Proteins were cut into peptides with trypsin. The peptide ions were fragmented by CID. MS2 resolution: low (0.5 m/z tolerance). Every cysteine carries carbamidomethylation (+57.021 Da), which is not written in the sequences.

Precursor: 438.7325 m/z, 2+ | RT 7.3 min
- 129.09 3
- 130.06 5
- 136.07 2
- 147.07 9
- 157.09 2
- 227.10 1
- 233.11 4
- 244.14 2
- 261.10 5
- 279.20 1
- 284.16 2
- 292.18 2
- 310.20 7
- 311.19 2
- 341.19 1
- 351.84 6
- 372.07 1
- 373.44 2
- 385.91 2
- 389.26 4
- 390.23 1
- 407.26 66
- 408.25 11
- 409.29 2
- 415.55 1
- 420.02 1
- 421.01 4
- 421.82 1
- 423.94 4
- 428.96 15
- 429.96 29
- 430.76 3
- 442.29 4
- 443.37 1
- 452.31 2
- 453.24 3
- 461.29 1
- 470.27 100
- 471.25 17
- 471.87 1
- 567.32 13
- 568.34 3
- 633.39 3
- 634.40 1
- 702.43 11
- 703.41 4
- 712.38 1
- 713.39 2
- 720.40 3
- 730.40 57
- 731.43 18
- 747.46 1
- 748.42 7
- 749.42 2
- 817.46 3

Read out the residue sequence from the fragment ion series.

The precursor sits at m/z 438.7325 with charge 2+, so the neutral mass is 875.450 Da.

Start at 19.018 (water plus a proton) and follow the y series from the C-terminus:
y1 147.07: +128.05 = K/Q
y2 310.20: +163.13 = Y
y3 407.26: +97.06 = P
y5 633.39: +226.13 = a gap (could be E + P, or L/I + L/I, in either order)
y6 720.40: +87.01 = S
Remainder from the last y ion to MH+: 156.06 = R

b ions: N-terminus first, starting mass one proton (1.007):
b2 244.14: +243.13 = a gap (could be D + K/Q, or E + N, or G + W, or R + S, in either order)
b4 470.27: +226.13 = a gap (could be E + P, or L/I + L/I, in either order)
b5 567.32: +97.05 = P
b6 730.40: +163.08 = Y
MH+ less water exceeds the last b ion by 128.05, corresponding to K/Q

Reading, N- to C-terminus: RS[gap 226.13]PY(K/Q) (unresolved stretches are given as masses).

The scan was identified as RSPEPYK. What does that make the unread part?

The gap of 226.13 is PE, calculated 226.095.
The whole peptide comes to 875.450 Da, against 875.450 measured.

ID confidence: 0.99
Peak annotations: 147.07 = y_1, 310.20 = y_2, 407.26 = y_3, 633.39 = y_5, 720.40 = y_6, 244.14 = b_2, 470.27 = b_4, 567.32 = b_5, 730.40 = b_6, 130.06 = y_1-17, 292.18 = y_2-18, 389.26 = y_3-18, 453.24 = b_4-17, 713.39 = b_6-17, 442.29 = a_4, 702.43 = a_6 or y_6-18, 429.96 = parent-18^2, 408.25 = y_3 iso1, 471.25 = b_4 iso1, 568.34 = b_5 iso1, 634.40 = y_5 iso1, 731.43 = b_6 iso1